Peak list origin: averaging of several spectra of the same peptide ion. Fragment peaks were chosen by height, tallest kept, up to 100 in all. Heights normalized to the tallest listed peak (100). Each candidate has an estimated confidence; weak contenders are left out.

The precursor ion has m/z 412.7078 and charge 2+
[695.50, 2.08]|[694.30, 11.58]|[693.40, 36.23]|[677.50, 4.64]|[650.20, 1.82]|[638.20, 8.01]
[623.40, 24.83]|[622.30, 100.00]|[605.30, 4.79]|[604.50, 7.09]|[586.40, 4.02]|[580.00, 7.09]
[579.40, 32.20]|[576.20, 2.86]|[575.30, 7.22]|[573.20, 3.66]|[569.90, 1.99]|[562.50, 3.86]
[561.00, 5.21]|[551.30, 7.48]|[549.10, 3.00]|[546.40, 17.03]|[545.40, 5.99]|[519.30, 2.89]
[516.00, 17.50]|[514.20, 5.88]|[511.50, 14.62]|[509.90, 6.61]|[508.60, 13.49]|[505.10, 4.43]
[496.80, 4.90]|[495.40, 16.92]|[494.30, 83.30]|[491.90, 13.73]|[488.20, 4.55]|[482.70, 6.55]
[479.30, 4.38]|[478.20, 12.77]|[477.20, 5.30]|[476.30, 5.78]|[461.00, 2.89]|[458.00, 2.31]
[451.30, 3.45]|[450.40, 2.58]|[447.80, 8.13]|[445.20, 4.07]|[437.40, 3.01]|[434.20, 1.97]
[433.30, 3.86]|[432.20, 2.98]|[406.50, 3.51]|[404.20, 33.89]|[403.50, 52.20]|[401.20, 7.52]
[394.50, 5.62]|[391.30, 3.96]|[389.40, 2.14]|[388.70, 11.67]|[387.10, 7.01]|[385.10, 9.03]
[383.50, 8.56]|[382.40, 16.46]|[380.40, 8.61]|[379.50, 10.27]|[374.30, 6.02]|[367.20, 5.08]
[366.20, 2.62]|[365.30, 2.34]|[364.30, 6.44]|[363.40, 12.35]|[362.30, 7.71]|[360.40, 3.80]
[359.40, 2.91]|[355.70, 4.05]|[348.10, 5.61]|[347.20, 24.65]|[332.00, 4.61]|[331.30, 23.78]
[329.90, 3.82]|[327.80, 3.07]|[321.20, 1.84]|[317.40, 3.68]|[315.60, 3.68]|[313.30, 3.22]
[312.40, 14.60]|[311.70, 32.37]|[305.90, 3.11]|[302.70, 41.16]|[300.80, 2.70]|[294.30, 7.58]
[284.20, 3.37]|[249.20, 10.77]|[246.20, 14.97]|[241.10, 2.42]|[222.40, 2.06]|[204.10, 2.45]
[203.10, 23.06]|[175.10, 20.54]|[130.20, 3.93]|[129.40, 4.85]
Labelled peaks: {"y1 or a2": 175.10, "b2": 203.10, "y2": 246.20, "y5^2": 311.70, "b3": 331.30, "y3": 347.20, "parent-18^2": 403.50, "y4-18": 476.30, "b4": 478.20, "b4 13C": 479.30, "y4": 494.30, "y4 13C": 495.40, "b5": 579.40, "y5": 622.30, "y5 13C": 623.40, "y6": 693.40, "y6 13C": 694.30}
Likeliest peptide: MAQFTAR, firm, 99%
Formula: C35H57N11O10S; Calculated monoisotopic mass: 823.4011 Da

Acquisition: The sample analysed here came from Escherichia coli. Fragmentation technique: CID. Low-resolution MS/MS; allow 0.5 m/z on fragment masses.